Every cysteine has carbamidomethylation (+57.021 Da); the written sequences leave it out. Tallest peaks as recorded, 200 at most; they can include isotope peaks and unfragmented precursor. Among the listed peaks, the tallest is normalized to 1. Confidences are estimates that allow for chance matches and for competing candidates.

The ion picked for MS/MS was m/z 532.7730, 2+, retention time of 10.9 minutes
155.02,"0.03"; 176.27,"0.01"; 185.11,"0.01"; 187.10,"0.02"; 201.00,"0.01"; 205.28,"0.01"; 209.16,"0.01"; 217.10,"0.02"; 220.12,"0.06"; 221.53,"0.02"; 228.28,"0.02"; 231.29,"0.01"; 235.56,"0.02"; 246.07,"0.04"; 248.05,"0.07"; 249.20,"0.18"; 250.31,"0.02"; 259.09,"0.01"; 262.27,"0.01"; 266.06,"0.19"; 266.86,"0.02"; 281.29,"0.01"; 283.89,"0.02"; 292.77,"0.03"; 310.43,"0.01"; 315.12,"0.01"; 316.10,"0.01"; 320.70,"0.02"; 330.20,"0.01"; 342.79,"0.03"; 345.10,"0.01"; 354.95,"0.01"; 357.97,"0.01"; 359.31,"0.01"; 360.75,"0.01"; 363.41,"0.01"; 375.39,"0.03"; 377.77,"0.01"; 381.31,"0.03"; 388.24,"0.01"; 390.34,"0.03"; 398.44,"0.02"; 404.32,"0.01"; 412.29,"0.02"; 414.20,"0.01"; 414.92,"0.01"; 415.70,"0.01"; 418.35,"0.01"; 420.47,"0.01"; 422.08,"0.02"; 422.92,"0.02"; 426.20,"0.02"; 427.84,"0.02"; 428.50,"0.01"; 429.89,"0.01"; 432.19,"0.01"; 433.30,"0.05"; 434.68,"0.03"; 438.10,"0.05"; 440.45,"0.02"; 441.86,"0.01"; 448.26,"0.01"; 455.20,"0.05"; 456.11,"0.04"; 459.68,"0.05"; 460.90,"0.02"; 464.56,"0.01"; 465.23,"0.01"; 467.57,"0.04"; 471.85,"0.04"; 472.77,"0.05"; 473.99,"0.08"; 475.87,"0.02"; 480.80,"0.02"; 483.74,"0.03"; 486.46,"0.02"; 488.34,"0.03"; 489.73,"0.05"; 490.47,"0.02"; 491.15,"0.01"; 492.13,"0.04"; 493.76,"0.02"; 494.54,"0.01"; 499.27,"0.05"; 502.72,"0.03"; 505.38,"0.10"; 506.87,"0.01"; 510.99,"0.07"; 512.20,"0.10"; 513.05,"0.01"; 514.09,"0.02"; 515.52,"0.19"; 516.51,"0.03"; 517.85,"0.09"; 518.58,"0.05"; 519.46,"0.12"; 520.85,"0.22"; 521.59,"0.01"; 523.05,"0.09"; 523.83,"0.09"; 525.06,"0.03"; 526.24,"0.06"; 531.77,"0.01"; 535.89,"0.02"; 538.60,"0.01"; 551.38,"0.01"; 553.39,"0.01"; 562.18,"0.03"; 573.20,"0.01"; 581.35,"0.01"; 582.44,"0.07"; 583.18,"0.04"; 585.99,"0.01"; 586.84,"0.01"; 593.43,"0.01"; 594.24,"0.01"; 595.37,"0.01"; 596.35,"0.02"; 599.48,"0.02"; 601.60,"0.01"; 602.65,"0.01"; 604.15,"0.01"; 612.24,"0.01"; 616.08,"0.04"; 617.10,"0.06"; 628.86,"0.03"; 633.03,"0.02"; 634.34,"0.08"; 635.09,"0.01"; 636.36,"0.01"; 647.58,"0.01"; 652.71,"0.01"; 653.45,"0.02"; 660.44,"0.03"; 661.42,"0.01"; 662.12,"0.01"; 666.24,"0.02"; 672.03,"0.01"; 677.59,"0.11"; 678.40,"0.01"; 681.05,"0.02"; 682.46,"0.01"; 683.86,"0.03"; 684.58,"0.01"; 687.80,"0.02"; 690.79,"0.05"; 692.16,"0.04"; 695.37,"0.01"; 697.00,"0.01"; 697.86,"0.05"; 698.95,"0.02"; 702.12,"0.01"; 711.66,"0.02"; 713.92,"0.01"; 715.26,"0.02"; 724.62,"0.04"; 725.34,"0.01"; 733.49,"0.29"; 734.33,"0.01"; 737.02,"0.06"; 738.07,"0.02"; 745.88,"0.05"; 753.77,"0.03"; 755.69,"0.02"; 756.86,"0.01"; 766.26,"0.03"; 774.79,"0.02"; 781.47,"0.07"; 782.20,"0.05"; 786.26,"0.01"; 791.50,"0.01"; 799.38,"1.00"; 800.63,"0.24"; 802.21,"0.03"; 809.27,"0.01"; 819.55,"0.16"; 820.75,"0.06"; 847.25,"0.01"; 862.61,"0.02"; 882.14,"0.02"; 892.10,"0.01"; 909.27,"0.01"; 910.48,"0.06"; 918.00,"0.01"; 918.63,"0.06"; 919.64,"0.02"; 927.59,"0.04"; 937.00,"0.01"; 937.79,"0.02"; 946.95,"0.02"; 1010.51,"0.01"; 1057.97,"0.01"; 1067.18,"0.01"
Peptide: HQPTPEEVK
Match confidence: 95%
Modified residues: none
Elemental formula: C46H73N13O16
Theoretical neutral mass: 1063.5298 Da
Mass error: +1.5 ppm
Bond coverage: 5 of 8
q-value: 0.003
Protein: AB hydrolase superfamily protein YdjP (ydjP, A0A1F2PCB4)
Residues: 168-176
Observed mass: 1063.531 Da
Peptide ends: one end was not made by the enzyme
Peaks accounted for: 375.39 = y3, 799.38 = y7, 927.59 = y8, 266.06 = b2, 819.55 = b7, 918.63 = b8, 781.47 = y7-H2O, 910.48 = y8-NH3, 249.20 = b2-NH3, 523.83 = precursor-H2O++, 919.64 = b8 isotope

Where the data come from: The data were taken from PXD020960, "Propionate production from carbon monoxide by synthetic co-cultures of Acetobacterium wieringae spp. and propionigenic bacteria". Species listed for the study: Acetobacterium wieringae and Anaerotignum neopropionicum DSM 3847. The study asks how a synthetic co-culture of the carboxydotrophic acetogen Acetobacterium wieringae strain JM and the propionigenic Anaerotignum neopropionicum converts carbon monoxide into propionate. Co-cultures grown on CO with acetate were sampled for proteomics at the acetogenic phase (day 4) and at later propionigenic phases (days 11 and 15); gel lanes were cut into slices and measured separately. Sample conditions: strain: Acetobacterium wieringae strain JM + Anaerotignum neopropionicum DSM 3847; material: cell pellet; treatment: carbon monoxide with 20 mM acetate; medium: basal medium with 1 mM formate, 0.1 g/L yeast extract, 20 mM acetate, CO/N2/CO2 (50:30:20) headspace; time: day 15; extract: SDS lysate, in-gel trypsin digest; fraction: gel slice 3. The proteins underwent trypsin digestion. Note that the data were acquired on LTQ Orbitrap with CID fragmentation. Fragment tolerance: 0.5 m/z.